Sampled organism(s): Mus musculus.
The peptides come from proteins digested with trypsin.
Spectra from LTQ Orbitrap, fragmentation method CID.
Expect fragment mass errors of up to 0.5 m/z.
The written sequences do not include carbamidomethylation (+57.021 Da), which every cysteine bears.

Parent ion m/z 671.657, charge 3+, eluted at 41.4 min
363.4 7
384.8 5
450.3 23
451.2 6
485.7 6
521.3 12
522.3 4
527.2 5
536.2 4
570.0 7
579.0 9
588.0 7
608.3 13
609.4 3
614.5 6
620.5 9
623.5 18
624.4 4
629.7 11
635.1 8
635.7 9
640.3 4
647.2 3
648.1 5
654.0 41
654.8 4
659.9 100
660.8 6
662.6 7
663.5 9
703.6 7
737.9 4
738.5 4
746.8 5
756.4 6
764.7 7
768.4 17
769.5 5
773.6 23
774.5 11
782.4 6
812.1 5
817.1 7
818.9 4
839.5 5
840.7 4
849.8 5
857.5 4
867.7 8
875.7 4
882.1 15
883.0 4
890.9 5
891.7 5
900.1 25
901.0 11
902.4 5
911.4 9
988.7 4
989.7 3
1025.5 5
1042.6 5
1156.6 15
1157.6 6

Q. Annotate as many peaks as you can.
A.
* 450.3 = y4
* 521.3 = y5 +A
* 608.3 = y6 +S
* 768.4 = y7 +C
* 839.5 = y8 +A
* 1025.5 = y10 +GE
* 570.0 = y11 2+ +L
* 620.5 = y12 2+ +T
* 900.1 = y18 2+
* 988.7 = b10
* 623.5 = b13 2+ +GEA
* 756.4 = b8-H2O
* 857.5 = b9-H2O
* 1156.6 = b12-H2O
* 579.0 = b12-H2O 2+
* 773.6 = b16-H2O 2+
* 867.7 = b18-H2O 2+
* 451.2 = y4 iso1
* 522.3 = y5 iso1
* 609.4 = y6 iso1
* 769.5 = y7 iso1

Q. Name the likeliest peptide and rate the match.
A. TLTSSGQVTLGEACSASTSR
Est. probability: 99%

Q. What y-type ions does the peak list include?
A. y4, y5, y6, y7, y8, y10, y11, y12 and y18.